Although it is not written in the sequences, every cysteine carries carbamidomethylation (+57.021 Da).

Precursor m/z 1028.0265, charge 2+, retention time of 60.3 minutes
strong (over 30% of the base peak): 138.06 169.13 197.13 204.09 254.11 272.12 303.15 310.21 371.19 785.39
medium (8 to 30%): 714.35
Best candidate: SSPVIIDASTAIDAPSNLHF [90%]
Modified residues: none
Formula: C91H143N23O31
Calculated mass: 2054.0320 Da
Error: +3.1 ppm
Share of listed intensity explained: 75%
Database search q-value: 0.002
Source protein: Fibronectin (FN1, Q28377)
Position in protein: 1983-2002
Taxon: Equus caballus
Measured neutral mass: 2054.038 Da
Peptide ends: one end was not made by the enzyme
Residues whose order the peaks leave open: S1-P3, I5-D13, P15-L18, H19-F20
Annotation: 169.13 internal PV-CO, 197.13 internal PV, 254.11 b3-H2O, 272.12 b3, 303.15 y2, 310.21 internal PVI, 371.19 b4, 714.35 y6, 785.39 y7

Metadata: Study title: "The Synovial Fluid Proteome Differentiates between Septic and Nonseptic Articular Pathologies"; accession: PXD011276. Sampled organism(s): Equus caballus. Sample details: material: synovial fluid; health: healthy; collection: post mortem, abattoir; extract: ProteoMiner low-abundance protein enrichment, on-bead tryptic digest. The proteins had been digested by trypsin. Note that the instrument was Q Exactive.